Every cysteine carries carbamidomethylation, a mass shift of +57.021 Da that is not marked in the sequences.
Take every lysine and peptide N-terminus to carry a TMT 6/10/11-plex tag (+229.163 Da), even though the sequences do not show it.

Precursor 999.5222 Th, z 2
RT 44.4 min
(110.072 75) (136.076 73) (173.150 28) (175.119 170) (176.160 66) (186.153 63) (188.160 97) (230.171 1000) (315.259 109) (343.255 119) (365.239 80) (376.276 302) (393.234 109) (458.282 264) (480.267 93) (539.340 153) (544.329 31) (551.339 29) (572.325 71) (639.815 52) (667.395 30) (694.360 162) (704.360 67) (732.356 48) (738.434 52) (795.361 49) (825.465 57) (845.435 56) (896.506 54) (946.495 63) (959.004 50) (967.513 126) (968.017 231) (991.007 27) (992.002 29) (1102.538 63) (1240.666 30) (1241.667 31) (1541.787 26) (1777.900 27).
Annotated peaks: 136.076 [imm Y], 230.171 [whole tag], 315.259 [a1], 343.255 [b1], 376.276 [y1], 458.282 [b2], 539.340 [y2], 544.329 [a3], 572.325 [b3], 667.395 [y3], 704.360 [a4], 732.356 [b4], 738.434 [y4], 825.465 [y5], 845.435 [b5], 896.506 [y6], 991.007 [precursor-NH3++], 1102.538 [b7]
Peptide: LDNCLQEASAQYK
Certainty: 0.99
PTMs: only the fixed ones
Formula: C80[13C]8H142N20[15N]2O28S
Theoretical neutral mass: 1997.0294 Da
Matched intensity: 60%
Bond coverage: 11 of 12
Source protein: GH3 domain-containing protein (Ghdc, Q99J23)
Protein positions: 460-472
Species: Mus musculus
Observed mass: 1997.030 Da

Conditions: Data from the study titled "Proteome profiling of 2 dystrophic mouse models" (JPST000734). The sample is from Mus musculus. Sample details: strain: C57BL/6 background; material: tibialis anterior muscle; health: mixed: healthy and Duchenne muscular dystrophy models; multiplexed genotypes: wild type, mdx, mdx52 (3 mice each); fraction: IEF fraction 36. The peptides come from proteins digested with trypsin. The mass spectrometer used was Q Exactive, with HCD as the fragmentation method.